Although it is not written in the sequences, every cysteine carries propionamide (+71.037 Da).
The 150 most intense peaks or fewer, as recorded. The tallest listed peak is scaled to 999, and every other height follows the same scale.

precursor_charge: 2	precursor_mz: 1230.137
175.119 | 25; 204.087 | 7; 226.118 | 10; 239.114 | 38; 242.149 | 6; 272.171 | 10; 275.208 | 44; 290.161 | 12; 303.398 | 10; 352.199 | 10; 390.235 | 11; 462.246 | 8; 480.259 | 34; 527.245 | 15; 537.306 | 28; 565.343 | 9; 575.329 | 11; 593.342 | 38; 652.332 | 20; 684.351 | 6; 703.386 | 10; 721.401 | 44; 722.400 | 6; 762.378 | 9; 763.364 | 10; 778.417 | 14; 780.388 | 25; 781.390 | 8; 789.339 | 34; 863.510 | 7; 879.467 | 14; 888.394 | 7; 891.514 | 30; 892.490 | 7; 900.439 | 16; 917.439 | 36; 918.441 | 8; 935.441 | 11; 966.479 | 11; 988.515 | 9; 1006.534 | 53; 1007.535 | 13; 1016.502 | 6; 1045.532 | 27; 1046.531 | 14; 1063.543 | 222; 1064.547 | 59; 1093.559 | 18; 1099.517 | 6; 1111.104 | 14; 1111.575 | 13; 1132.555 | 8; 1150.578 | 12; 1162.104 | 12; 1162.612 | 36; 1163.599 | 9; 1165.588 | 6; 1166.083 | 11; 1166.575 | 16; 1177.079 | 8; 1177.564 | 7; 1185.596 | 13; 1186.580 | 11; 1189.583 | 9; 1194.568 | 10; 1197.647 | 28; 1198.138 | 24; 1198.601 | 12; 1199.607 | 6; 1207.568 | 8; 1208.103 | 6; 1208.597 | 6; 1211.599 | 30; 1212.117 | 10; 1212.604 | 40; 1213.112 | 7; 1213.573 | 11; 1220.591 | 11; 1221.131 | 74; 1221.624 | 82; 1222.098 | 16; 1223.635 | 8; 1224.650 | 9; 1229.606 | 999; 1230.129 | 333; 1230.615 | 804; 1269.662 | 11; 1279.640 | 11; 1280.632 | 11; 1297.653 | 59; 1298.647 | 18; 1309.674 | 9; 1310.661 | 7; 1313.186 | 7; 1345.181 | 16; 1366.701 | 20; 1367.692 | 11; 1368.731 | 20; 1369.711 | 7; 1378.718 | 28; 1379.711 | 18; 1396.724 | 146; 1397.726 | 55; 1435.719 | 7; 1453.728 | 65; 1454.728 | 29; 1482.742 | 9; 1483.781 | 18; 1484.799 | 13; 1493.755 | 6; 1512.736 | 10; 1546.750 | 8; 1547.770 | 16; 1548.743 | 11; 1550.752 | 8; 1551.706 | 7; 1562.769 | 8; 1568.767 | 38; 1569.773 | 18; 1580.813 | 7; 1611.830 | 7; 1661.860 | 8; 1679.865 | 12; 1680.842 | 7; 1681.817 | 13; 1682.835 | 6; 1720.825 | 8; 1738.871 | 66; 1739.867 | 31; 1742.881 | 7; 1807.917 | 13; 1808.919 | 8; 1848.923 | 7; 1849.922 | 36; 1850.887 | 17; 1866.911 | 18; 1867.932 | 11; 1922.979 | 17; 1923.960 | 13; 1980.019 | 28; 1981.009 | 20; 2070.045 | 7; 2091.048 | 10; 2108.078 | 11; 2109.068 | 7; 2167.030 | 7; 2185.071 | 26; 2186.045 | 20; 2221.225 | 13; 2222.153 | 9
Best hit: HTLQLQGLDSGFVPSVQDFDKK
P(correct): 99%
Mods: none
Calculated monoisotopic mass: 2458.2492 Da
Cleavages seen: 19 of 21
Source protein: Oxysterol-binding protein-related protein 9 (OSBPL9, Q96SU4)
Position in protein: 101-122
Precursor neutral mass: 2458.259 Da
Residues whose order the peaks leave open: H1-T2
Annotation: y2 (275.208), y3 (390.235), y4 (537.306), y5 (652.332), y6 (780.388), y7 (879.467), y8 (966.479), y9 (1063.543), y10 (1162.612), y11 (1309.674), y12 (1366.701), y13 (1453.728), y14 (1568.767), y15 (1681.817), y16 (1738.871), y17 (1866.911), y18 (1980.019), y19 (2108.078), b2 (239.114), b3 (352.199), b4 (480.259), b5 (593.342), b6 (721.401), b7 (778.417), b8 (891.514), b9 (1006.534), b10 (1093.559), b11 (1150.578), b12 (1297.653), b13 (1396.724), b14 (1493.755), b15 (1580.813), b16 (1679.865), b17 (1807.917), b18 (1922.979), b19 (2070.045), b20 (2185.071), y6-H2O (762.378), y6-NH3 (763.364), y9-H2O (1045.532), y13-H2O (1435.719), y14-H2O (1550.752), y14-NH3 (1551.706), y16-H2O (1720.825), y17-H2O (1848.923), y17-NH3 (1849.922), y19-NH3 (2091.048), b4-H2O (462.246), b5-H2O (575.329), b6-H2O (703.386), b9-H2O (988.515), b11-H2O (1132.555), b12-H2O (1279.640), b12-NH3 (1280.632), b13-H2O (1378.718), b15-H2O (1562.769), b16-H2O (1661.860), b20-H2O (2167.030), a5 (565.343), a8 (863.510), a12 (1269.662), a13 (1368.731), precursor-H2O^2 (1221.131), precursor^2 (1230.129), internal LQ (242.149), internal PSVQD (527.245), b6 M+1 (722.400), y6 M+1 (781.390), b9 M+1 (1007.535), y9-H2O M+1 (1046.531), y9 M+1 (1064.547), precursor-H2O^2 M+1 (1221.624), b12 M+1 (1298.647), b13-H2O M+1 (1379.711), b13 M+1 (1397.726), y13 M+1 (1454.728), y14 M+1 (1569.773), y16 M+1 (1739.867), b17 M+1 (1808.919), y18 M+1 (1981.009), y19 M+1 (2109.068)

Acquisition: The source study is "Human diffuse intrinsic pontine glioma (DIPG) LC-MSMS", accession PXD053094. Sample origin: Homo sapiens. Recorded for this sample: material: anti-Flag immunoprecipitate from whole-cell lysate; extract: Flag affinity pull-down, SDS-PAGE gel bands. Digestion was done with trypsin. Fragment spectra were generated by HCD and measured on Q Exactive HF.